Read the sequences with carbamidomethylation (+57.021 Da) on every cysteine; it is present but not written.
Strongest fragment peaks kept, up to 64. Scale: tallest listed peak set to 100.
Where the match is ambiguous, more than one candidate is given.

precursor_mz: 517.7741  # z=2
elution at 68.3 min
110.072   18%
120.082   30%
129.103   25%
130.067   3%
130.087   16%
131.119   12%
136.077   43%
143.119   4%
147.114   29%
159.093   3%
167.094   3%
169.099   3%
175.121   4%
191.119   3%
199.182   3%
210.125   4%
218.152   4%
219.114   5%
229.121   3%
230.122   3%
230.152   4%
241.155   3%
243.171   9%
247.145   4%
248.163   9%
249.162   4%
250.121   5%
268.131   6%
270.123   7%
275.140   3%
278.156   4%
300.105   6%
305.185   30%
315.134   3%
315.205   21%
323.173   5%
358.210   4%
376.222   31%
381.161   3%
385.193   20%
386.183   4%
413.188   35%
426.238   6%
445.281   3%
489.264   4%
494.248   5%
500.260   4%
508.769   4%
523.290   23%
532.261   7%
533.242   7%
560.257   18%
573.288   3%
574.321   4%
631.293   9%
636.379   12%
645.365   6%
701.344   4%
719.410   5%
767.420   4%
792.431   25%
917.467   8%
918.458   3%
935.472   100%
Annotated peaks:
mz,ion
120.082,imm F
129.103,y(1)-H2O
130.087,y(1)-NH3
147.114,y(1)
191.119,FA-CO internal
219.114,FA internal
230.152,y(2)-H2O
248.163,y(2)
250.121,b(3)-H2O
268.131,b(3)
300.105,Q[Ammonia-loss]GM internal
305.185,y(3)
358.210,y(4)-H2O
376.222,y(4)
381.161,b(4)-H2O
413.188,Q[Ammonia-loss]GML internal
494.248,b(5)-H2O
508.769,precursor-H2O++
523.290,y(5)
636.379,y(6)
767.420,y(7)
917.467,y(9)-H2O
918.458,y(9)-NH3
935.472,y(9)
Shortlist: {"VQ[Ammonia-loss]GMLFAGTK": "70%", "something unlisted": "30%"}
Observed mass: 1033.534 Da

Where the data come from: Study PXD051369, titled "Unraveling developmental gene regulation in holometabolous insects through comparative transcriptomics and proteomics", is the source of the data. The sample originates from Bombyx mori. The sample: material: whole animal; time: egg, freshly laid (white); stage: egg. The enzyme used for digestion was trypsin. Acquired on Orbitrap Exploris 480 with HCD.